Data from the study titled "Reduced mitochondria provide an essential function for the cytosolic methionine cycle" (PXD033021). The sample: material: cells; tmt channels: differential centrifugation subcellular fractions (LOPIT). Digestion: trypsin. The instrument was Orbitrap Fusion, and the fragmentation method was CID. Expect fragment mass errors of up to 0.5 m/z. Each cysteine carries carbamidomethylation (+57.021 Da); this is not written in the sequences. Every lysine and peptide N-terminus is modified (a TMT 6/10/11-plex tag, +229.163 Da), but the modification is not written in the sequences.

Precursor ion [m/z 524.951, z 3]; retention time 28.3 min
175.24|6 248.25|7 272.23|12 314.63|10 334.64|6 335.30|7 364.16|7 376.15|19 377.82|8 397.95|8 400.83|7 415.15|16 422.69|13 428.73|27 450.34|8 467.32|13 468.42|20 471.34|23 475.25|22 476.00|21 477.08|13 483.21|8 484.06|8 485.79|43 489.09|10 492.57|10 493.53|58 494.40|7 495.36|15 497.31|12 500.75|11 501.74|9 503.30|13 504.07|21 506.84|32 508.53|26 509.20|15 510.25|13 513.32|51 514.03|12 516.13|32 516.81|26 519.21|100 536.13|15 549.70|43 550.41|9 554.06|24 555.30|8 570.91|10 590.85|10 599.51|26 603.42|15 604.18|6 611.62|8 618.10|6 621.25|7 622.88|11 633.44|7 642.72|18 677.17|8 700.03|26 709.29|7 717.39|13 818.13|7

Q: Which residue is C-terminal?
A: The residue is arginine (R).

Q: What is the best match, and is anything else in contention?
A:
* RGGAPSTNQVSNR: firm, 99%

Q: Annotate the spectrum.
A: 175.24 = y1+ | 376.15 = y3+ | 400.83 = y7-H2O++ | 428.73 = b7++ | 475.25 = y4+ | 483.21 = b3-NH3+ | 485.79 = b8++ | 519.21 = precursor-H2O+++ | 549.70 = b9++ | 599.51 = b10++ | 603.42 = y5+ | 642.72 = b11++ | 700.03 = b12++ | 717.39 = y6+

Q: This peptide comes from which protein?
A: Membrane-associated protein (PAPYR_1043, A0ABQ8UVC9), residues 1546 to 1558.

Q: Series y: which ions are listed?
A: y1, y3, y4, y5 and y6.

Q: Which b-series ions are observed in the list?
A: b7, b8, b9, b10, b11 and b12.